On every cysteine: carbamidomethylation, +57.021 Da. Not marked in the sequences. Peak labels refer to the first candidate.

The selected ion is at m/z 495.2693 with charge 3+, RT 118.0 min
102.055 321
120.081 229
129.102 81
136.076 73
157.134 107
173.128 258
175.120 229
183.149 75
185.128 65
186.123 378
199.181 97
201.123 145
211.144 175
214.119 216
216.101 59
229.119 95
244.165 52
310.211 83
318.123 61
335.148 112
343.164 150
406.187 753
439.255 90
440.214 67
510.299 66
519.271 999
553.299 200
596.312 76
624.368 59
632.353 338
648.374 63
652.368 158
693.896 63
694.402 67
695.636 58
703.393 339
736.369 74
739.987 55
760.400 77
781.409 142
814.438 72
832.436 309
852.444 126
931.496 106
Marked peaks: 175.120 = y(1); 335.148 = y(2); 406.187 = y(3); 519.271 = y(4); 632.353 = y(5); 703.393 = y(6); 832.436 = y(7); 931.496 = y(8); 214.119 = b(2); 343.164 = b(3); 440.214 = b(4); 553.299 = b(5); 652.368 = b(6); 781.409 = b(7); 852.444 = b(8); 318.123 = y(2)-NH3; 186.123 = a(2); 624.368 = a(6); 157.134 = int AI-CO; 183.149 = int PL-CO; 185.128 = int AI; 201.123 = int VE-CO; 211.144 = int PL; 229.119 = int VE; 310.211 = int PLV; 439.255 = int VEPL; 102.055 = immonium E
Suggested sequence: NVEPLVEAILACR (99%)
Molecular formula: C64H110N18O20S
Monoisotopic mass: 1482.7864 Da
Precursor mass error: -0.3 ppm
Matched intensity: 80%
Bonds covered: 11 of 12
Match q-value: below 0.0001
Neutral mass: 1482.786 Da

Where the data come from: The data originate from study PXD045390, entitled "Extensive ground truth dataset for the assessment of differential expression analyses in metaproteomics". Proteins were digested with trypsin. Run on Orbitrap Exploris 480, fragmented with HCD.